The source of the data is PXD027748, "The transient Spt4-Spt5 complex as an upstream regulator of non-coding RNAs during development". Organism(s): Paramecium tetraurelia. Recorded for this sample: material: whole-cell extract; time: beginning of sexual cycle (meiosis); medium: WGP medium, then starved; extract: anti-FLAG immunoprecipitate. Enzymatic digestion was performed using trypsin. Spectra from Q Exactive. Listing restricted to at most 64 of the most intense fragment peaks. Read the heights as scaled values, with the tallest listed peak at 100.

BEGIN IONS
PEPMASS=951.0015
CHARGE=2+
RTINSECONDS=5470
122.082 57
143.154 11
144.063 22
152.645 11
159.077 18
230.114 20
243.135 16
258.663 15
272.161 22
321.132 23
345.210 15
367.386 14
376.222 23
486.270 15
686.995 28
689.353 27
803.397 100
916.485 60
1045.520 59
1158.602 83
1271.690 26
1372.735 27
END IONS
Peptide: SAIEQTLLEINGQQTQK (firm)
Elemental formula: C80H137N23O30
Calculated mass: 1899.9902 Da
Bond coverage: 10 of 16
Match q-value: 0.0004
Taxon: Paramecium tetraurelia
Neutral mass: 1899.988 Da
Stretches of unproven order: S1-A2, E4-Q5, G12-Q14, T15-K17
Fragment ions: b_2 159.077; internal QT 230.114; b_3 272.161; y_3 376.222; y_4-H2O 486.270; y_6 689.353; y_7 803.397; y_8 916.485; y_9 1045.520; y_10 1158.602; y_11 1271.690; y_12 1372.735